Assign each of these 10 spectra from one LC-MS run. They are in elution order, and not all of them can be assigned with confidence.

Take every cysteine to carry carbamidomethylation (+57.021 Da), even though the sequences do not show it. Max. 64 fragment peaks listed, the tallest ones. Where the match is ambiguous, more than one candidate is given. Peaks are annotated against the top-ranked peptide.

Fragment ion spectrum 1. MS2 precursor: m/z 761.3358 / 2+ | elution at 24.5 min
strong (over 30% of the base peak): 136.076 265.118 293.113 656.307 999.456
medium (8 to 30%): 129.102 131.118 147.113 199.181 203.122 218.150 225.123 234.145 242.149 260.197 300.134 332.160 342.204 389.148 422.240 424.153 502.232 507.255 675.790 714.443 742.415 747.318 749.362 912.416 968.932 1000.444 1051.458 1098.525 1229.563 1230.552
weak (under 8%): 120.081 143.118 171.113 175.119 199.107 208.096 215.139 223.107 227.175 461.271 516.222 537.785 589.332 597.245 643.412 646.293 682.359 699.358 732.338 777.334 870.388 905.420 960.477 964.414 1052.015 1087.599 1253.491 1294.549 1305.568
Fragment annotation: 147.11 -> y(1) +K, 234.15 -> y(2) +S, 461.27 -> y(4) +NI, 589.33 -> y(5) +Q, 749.36 -> y(6) +C, 912.42 -> y(7) +Y, 999.46 -> y(8) +S, 1098.53 -> y(9) +V, 1229.56 -> y(10) +M, 293.11 -> b(2) +YE, 424.15 -> b(3) +M, 129.10 -> y(1)-H2O, 732.34 -> y(6)-NH3, 265.12 -> a(2), 516.22 -> internal CQNI, 136.08 -> immonium Y
Likeliest peptide: YEMVSYCQNISK [99%]
Elemental formula: C65H100N16O22S2
Backbone bonds with an ion: 9 of 11
Precursor neutral mass: 1520.657 Da

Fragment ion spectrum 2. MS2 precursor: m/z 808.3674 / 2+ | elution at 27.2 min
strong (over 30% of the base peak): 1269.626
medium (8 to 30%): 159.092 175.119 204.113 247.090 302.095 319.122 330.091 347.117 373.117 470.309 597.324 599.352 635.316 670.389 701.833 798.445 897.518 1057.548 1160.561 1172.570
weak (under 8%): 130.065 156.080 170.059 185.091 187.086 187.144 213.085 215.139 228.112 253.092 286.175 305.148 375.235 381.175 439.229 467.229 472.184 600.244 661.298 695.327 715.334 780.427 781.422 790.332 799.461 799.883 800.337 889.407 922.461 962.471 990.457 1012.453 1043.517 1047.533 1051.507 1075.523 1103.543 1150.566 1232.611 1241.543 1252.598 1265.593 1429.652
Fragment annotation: 175.12 -> y(1) +R, 470.31 -> y(4) +PVV, 599.35 -> y(5) +E, 670.39 -> y(6) +A, 798.45 -> y(7) +Q, 897.52 -> y(8) +V, 1057.55 -> y(9) +C, 1172.57 -> y(10) +D, 1269.63 -> y(11) +P, 635.32 -> y(11)(2+), 1429.65 -> y(12) +C, 715.33 -> y(12)(2+), 347.12 -> b(2) +WC, 781.42 -> y(7)-NH3, 1252.60 -> y(11)-NH3, 319.12 -> a(2), 185.09 -> internal PD-CO, 213.09 -> internal PD, 373.12 -> internal CPD, 472.18 -> internal PDCV, 600.24 -> internal PDCVQ, 159.09 -> immonium W
Likeliest peptide: WCPDCVQAEPVVR [99%]
Elemental formula: C69H106N20O21S2
Backbone bonds with an ion: 10 of 12
Precursor neutral mass: 1614.720 Da

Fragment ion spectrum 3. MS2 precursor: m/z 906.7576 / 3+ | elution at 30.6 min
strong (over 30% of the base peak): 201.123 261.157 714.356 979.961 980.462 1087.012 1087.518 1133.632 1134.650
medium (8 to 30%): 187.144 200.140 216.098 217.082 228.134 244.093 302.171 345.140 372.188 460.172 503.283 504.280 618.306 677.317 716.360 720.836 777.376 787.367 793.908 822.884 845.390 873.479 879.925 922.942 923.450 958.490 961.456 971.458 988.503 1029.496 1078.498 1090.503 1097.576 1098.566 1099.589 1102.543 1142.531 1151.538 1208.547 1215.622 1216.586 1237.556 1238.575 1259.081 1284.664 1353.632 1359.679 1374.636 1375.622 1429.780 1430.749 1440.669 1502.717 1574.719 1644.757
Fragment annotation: 261.16 -> y(2) +NK, 503.28 -> y(4) +LE, 618.31 -> y(5) +D, 961.46 -> y(8) +SQQ, 1090.50 -> y(9) +E, 1237.56 -> y(10) +F, 1374.64 -> y(11) +H, 787.37 -> y(13)(2+) +AQ, 1644.76 -> y(14) +A, 822.88 -> y(14)(2+), 922.94 -> y(16)(2+) +SL, 979.96 -> y(17)(2+) +N, 1029.50 -> y(18)(2+) +V, 1087.01 -> y(19)(2+) +D, 1208.55 -> y(21)(2+) +DQ, 1259.08 -> y(22)(2+) +T, 201.12 -> b(2) +SL, 302.17 -> b(3) +T, 372.19 -> y(3)-H2O, 971.46 -> y(17)-NH3(2+), 1078.50 -> y(19)-NH3(2+), 1142.53 -> y(20)-NH3(2+), 345.14 -> internal TDQ, 923.45 -> y(16)(2+) iso1, 980.46 -> y(17)(2+) iso1, 1087.52 -> y(19)(2+) iso1
Likeliest peptide: SLTDQDVNSLAAQHFESQQDLENK isolated at M+1 [90%]
Elemental formula: C113H177N33O45
Backbone bonds with an ion: 15 of 23
Precursor neutral mass: 2717.251 Da (M+1 peak)

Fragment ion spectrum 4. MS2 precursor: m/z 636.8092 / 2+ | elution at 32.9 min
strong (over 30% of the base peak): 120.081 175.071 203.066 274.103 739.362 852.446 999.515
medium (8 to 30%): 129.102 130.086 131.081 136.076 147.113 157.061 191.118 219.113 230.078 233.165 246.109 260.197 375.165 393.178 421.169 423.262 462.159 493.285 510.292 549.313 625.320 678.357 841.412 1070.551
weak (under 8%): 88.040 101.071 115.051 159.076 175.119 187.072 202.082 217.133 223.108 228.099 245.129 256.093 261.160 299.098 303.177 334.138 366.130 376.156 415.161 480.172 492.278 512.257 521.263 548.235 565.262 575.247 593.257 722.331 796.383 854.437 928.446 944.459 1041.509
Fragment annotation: 147.11 -> y(1) +K, 260.20 -> y(2) +L, 423.26 -> y(3) +Y, 510.29 -> y(4) +S, 625.32 -> y(5) +D, 739.36 -> y(6) +N, 852.45 -> y(7) +L, 999.52 -> y(8) +F, 1070.55 -> y(9) +A, 203.07 -> b(2) +SD, 274.10 -> b(3) +A, 421.17 -> b(4) +F, 129.10 -> y(1)-H2O, 130.09 -> y(1)-NH3, 492.28 -> y(4)-H2O, 722.33 -> y(6)-NH3, 256.09 -> b(3)-H2O, 175.07 -> a(2), 246.11 -> a(3), 393.18 -> a(4), 159.08 -> internal DA-CO, 187.07 -> internal DA, 191.12 -> internal AF-CO, 202.08 -> internal ND-CO, 219.11 -> internal AF, 230.08 -> internal ND, 233.17 -> internal FL-CO, 261.16 -> internal FL, 334.14 -> internal DAF, 366.13 -> internal DSY, 480.17 -> internal NDSY, 88.04 -> immonium D, 120.08 -> immonium F, 136.08 -> immonium Y
Likeliest peptide: SDAFLNDSYLK [99%]
Elemental formula: C57H85N13O20
Backbone bonds with an ion: 9 of 10
Precursor neutral mass: 1271.604 Da

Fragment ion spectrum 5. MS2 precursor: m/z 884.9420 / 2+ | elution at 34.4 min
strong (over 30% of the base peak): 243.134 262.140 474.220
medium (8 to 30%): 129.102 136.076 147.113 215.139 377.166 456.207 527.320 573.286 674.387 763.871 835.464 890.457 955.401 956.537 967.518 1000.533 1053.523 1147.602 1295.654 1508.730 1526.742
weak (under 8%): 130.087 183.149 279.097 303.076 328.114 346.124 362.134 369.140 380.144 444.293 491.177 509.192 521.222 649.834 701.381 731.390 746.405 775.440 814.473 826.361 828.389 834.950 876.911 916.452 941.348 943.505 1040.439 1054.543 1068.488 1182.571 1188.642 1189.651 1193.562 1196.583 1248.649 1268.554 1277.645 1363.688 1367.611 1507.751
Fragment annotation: 147.11 -> y(1) +K, 262.14 -> y(2) +D, 377.17 -> y(3) +N(+0.98), 474.22 -> y(4) +P, 573.29 -> y(5) +V, 701.38 -> y(6) +K, 814.47 -> y(7) +L, 943.51 -> y(8) +E, 1000.53 -> y(9) +G, 1147.60 -> y(10) +F, 1248.65 -> y(11) +T, 1363.69 -> y(12) +D, 1526.74 -> y(13) +Y, 763.87 -> y(13)(2+), 828.39 -> y(14)(2+) +E, 243.13 -> b(2) +IE, 521.22 -> b(4) +YD, 826.36 -> b(7) +TFG, 955.40 -> b(8) +E, 1068.49 -> b(9) +L, 1196.58 -> b(10) +K, 1295.65 -> b(11) +V, 129.10 -> y(1)-H2O, 130.09 -> y(1)-NH3, 456.21 -> y(4)-H2O, 1508.73 -> y(13)-H2O, 1277.65 -> b(11)-H2O, 215.14 -> a(2), 279.10 -> internal YD, 328.11 -> internal PN(+0.98)D, 362.13 -> internal YDT-H2O, 380.14 -> internal YDT, 136.08 -> immonium Y
Likeliest peptide: IEYDTFGELKVPN(+0.98)DK [90%]
Elemental formula: C80H121N17O28
Backbone bonds with an ion: 14 of 14
Precursor neutral mass: 1767.869 Da

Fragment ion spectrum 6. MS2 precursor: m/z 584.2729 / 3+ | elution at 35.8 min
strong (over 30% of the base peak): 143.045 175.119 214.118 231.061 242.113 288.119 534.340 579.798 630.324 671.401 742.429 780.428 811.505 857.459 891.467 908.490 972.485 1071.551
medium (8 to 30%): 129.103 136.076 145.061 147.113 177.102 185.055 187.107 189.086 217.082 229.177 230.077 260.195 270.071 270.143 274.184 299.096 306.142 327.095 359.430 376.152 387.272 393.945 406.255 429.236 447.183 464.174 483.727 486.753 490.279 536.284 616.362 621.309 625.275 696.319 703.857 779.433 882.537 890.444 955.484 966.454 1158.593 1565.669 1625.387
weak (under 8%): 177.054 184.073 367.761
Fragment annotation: 175.12 -> y(1) +R, 274.18 -> y(2) +V, 387.27 -> y(3) +L, 534.34 -> y(4) +F, 671.40 -> y(5) +H, 742.43 -> y(6) +A, 857.46 -> y(7) +D, 429.24 -> y(7)(2+), 972.49 -> y(8) +D, 486.75 -> y(8)(2+), 1071.55 -> y(9) +V, 536.28 -> y(9)(2+), 1158.59 -> y(10) +S, 579.80 -> y(10)(2+), 630.32 -> y(11)(2+) +T, 703.86 -> y(12)(2+) +F, 231.06 -> b(2) +DN(+0.98), 621.31 -> y(11)-H2O(2+), 270.07 -> b(3)-H2O, 327.10 -> b(4)-H2O, 230.08 -> internal N(+0.98)GG
Likeliest peptide: DN(+0.98)GGFTSVDDAHFLVR [99%]
Elemental formula: C76H111N21O27
Backbone bonds with an ion: 13 of 15
Precursor neutral mass: 1749.797 Da

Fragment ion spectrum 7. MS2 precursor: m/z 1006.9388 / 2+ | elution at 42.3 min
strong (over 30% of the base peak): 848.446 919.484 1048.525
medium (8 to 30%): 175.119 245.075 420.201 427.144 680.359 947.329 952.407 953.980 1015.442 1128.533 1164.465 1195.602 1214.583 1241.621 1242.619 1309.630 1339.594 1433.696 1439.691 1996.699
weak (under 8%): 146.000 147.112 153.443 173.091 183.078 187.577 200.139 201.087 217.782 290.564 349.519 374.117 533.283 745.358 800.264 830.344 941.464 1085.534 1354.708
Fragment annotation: 175.12 -> y(1) +R, 420.20 -> y(3) +NM, 533.28 -> y(4) +L, 680.36 -> y(5) +F, 848.45 -> y(7) +PA, 919.48 -> y(8) +A, 1048.53 -> y(9) +E, 1195.60 -> y(10) +F, 1309.63 -> y(11) +N, 201.09 -> b(2) +EA, 183.08 -> b(2)-H2O, 427.14 -> b(4)-H2O, 800.26 -> b(7)-NH3, 947.33 -> b(8)-NH3, 173.09 -> a(2), 245.08 -> internal ED, 374.12 -> internal EDE
Likeliest peptide: EAEDEENFEAPAFLNMR isolated at M+1 [90%]
Elemental formula: C86H126N22O32S
Backbone bonds with an ion: 10 of 16
Precursor neutral mass: 2011.863 Da (M+1 peak)

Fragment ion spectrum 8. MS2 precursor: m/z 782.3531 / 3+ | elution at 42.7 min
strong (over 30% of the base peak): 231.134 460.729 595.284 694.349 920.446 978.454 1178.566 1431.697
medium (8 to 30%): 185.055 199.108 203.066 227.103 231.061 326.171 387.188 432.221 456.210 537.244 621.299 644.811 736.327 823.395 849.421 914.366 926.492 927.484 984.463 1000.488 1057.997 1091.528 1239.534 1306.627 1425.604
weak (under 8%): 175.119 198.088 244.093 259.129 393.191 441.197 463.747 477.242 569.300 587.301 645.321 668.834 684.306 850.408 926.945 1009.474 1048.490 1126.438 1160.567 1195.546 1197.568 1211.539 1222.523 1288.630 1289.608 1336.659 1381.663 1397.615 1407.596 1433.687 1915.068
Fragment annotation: 175.12 -> y(1) +R, 432.22 -> y(4) +GAE, 595.28 -> y(5) +Y, 694.35 -> y(6) +V, 823.40 -> y(7) +E, 920.45 -> y(8) +P, 460.73 -> y(8)(2+), 1431.70 -> y(12), 926.95 -> y(16)(2+), 984.46 -> y(17)(2+) +N(+0.98), 1058.00 -> y(18)(2+) +F, 231.06 -> b(2) +DD, 914.37 -> b(8), 1126.44 -> b(10) +PD, 1239.53 -> b(11) +L, 1425.60 -> b(12) +W, 1222.52 -> b(11)-NH3, 1407.60 -> b(12)-H2O, 203.07 -> a(2), 1211.54 -> a(11), 1397.62 -> a(12), 199.11 -> internal PE-CO, 227.10 -> internal PE, 326.17 -> internal PDL
Likeliest peptide: DDFN(+0.98)GNLHPDLWPEVYGAER [95%]
Elemental formula: C105H145N27O35
Backbone bonds with an ion: 12 of 19
Precursor neutral mass: 2344.037 Da

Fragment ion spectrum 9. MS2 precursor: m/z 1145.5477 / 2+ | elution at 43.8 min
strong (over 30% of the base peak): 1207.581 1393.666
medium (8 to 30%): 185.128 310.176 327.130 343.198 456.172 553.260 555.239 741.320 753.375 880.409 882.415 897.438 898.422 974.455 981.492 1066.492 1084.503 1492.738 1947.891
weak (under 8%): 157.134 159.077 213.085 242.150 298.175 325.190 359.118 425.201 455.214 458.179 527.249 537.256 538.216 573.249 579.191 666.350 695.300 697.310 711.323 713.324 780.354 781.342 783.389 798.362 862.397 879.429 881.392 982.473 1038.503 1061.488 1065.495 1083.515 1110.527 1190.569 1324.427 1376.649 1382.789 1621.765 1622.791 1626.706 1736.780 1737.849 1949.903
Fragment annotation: 310.18 -> y(2) +YK, 425.20 -> y(3) +D, 553.26 -> y(4) +Q, 666.35 -> y(5) +L, 753.38 -> y(6) +S, 882.42 -> y(7) +E, 981.49 -> y(8) +V, 1110.53 -> y(9) +E, 1207.58 -> y(10) +P, 1393.67 -> y(11) +W, 1492.74 -> y(12) +V, 1621.77 -> y(13) +E, 1736.78 -> y(14) +N(+0.98), 1947.89 -> y(16) +PN, 974.46 -> y(16)(2+), 185.13 -> b(2) +AL, 242.15 -> b(3) +G, 343.20 -> b(4) +T, 798.36 -> b(8), 897.44 -> b(9) +V, 1083.52 -> b(10) +W, 1737.85 -> b(16), 1190.57 -> y(10)-NH3, 1376.65 -> y(11)-NH3, 325.19 -> b(4)-H2O, 537.26 -> b(6)-NH3, 780.35 -> b(8)-H2O, 781.34 -> b(8)-NH3, 879.43 -> b(9)-H2O, 880.41 -> b(9)-NH3, 1065.50 -> b(10)-H2O, 1066.49 -> b(10)-NH3, 157.13 -> a(2), 159.08 -> internal GT, 327.13 -> internal PNN(+0.98), 359.12 -> internal NN(+0.98)E, 455.21 -> internal PEVE, 456.17 -> internal PNN(+0.98)E, 555.24 -> internal PNN(+0.98)EV, 741.32 -> internal PNN(+0.98)EVW
Likeliest peptide: ALGTPNN(+0.98)EVWPEVESLQDYK [65%]; else ALGTPN(+0.98)NEVWPEVESLQDYK [35%]
Precursor neutral mass: 2289.081 Da

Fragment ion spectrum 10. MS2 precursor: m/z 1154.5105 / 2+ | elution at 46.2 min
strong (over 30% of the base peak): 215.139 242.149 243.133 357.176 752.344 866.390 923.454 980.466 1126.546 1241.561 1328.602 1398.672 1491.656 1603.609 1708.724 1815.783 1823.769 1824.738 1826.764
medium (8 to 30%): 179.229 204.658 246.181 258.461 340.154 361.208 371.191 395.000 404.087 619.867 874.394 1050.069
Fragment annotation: 246.18 -> y(2) +VK, 361.21 -> y(3) +D, 752.34 -> y(6) +EDF, 866.39 -> y(7) +N, 1126.55 -> y(9) +FL, 1241.56 -> y(10) +D, 1328.60 -> y(11) +S, 1491.66 -> y(12) +Y, 1708.72 -> y(14) +GC, 1823.77 -> y(15) +D, 243.13 -> b(2) +EL, 215.14 -> a(2), 242.15 -> internal LQ, 357.18 -> internal LQD
Likeliest peptide: ELLQDGCYSDFLNEDFDVK isolated at M+1 [90%]
Elemental formula: C101H147N23O37S
Backbone bonds with an ion: 11 of 18
Precursor neutral mass: 2307.006 Da (M+1 peak)

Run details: The sample material stems from Homo sapiens. Conditions of this sample: run type: fraction series; strain: Hep3B; material: cells; health: hepatocellular carcinoma; method: Q Exactive, data-dependent LC-MS/MS; fraction: fraction 1. Method used for fragmentation: HCD.